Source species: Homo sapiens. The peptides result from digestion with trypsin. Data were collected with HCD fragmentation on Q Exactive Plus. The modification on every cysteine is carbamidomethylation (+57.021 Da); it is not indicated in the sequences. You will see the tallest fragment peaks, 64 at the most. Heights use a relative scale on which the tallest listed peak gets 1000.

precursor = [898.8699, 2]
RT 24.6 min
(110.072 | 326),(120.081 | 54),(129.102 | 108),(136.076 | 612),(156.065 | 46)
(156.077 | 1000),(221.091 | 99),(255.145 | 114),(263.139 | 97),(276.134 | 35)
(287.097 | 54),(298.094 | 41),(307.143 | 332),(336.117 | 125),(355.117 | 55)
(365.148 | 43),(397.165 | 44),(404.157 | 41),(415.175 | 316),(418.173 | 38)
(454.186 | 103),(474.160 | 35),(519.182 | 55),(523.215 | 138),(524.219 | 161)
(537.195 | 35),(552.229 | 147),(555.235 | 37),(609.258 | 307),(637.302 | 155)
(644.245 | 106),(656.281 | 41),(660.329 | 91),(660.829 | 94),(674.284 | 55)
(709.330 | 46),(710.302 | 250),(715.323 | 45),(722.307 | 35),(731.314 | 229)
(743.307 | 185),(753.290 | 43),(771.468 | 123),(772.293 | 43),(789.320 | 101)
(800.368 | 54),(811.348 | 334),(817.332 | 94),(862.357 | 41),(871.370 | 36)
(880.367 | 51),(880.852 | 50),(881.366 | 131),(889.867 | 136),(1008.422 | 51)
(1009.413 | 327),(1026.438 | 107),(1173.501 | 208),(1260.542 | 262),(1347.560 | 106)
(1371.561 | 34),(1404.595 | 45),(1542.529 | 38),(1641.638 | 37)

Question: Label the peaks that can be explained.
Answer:
y1 156.077
y2 255.145
y3 415.175
y4 552.229
y5 609.258
y6 710.302
y7 811.348
y9 1026.438
y10 1173.501
y11 1260.542
y12 1347.560
y12++ 674.284
y13 1404.595
y14++ 731.314
y16++ 817.332
b2 221.091
b3 336.117
b6 537.195
b16 1641.638
y3-H2O 397.165
y8-H2O 880.367
y9-H2O 1008.422
y9-NH3 1009.413
y14-H2O++ 722.307
b6-H2O 519.182
b8-H2O 753.290
precursor-H2O++ 889.867
int FQ 276.134
int GDGG 287.097
int HC 298.094
int GHC 355.117
int GHCV 454.186
immonium H 110.072
immonium F 120.081
immonium Y 136.076

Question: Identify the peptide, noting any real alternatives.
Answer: YGDGGSSFQSTTGHCVH
Estimated probability: 99%

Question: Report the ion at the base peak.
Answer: The peak at m/z 156.077 comes from y1, that is, the last residue (H), charge 1+.

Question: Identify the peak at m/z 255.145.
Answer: m/z 255.145, ion y2, the last 2 residues (VH), charge 1+.

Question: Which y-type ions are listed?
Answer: y1, y2, y3, y4, y5, y6, y7, y9, y10, y11, y12, y13, y14 and y16.

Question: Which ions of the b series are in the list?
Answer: b2, b3, b6 and b16.